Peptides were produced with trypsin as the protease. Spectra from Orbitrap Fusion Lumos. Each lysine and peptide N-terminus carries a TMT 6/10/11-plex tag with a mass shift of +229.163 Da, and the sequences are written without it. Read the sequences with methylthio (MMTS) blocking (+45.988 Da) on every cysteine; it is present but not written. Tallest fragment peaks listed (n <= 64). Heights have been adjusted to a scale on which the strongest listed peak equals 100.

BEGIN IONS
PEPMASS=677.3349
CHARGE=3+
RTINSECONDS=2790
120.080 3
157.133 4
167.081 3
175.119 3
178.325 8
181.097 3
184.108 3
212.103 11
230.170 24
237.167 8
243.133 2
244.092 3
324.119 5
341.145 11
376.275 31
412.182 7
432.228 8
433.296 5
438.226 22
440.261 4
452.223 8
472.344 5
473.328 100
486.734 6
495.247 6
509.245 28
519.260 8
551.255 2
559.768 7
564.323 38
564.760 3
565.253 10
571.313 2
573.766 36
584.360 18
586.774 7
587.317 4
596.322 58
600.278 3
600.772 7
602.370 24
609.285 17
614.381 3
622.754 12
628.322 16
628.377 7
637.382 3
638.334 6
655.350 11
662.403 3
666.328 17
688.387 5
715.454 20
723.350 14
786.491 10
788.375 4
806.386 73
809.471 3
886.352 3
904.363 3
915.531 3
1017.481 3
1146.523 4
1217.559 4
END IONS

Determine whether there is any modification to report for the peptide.
Yes, the peptide carries phosphorylation on T6.

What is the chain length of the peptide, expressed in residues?
Residue count: 14.

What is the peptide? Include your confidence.
SDSFGT(ph)PNEAIEPK
Certainty: 99%

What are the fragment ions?
* 120.080 = immonium F
* 184.108 = int PN-CO
* 212.103 = int PN
* 230.170 = cleaved tag
* 237.167 = y2 2+
* 243.133 = int IE
* 244.092 = int NE
* 341.145 = int PNE
* 376.275 = y1
* 412.182 = int PNEA
* 432.228 = b2
* 473.328 = y2
* 519.260 = b3
* 584.360 = y3-H2O
* 602.370 = y3
* 638.334 = a4
* 666.328 = b4
* 715.454 = y4
* 723.350 = b5
* 786.491 = y5
* 806.386 = b6-H3PO4
* 886.352 = b6-H2O
* 904.363 = b6
* 915.531 = y6
* 1017.481 = b8-H3PO4
* 1146.523 = b9-H3PO4
* 1217.559 = b10-H3PO4

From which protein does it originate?
Isoform 3 of Titin (Ttn, A2ASS6-3), residues 5068 to 5081 (other genes whose proteins hold it: 1).

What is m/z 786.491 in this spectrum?
That peak, m/z 786.491, is y5: the last 5 residues (AIEPK), charge 1+.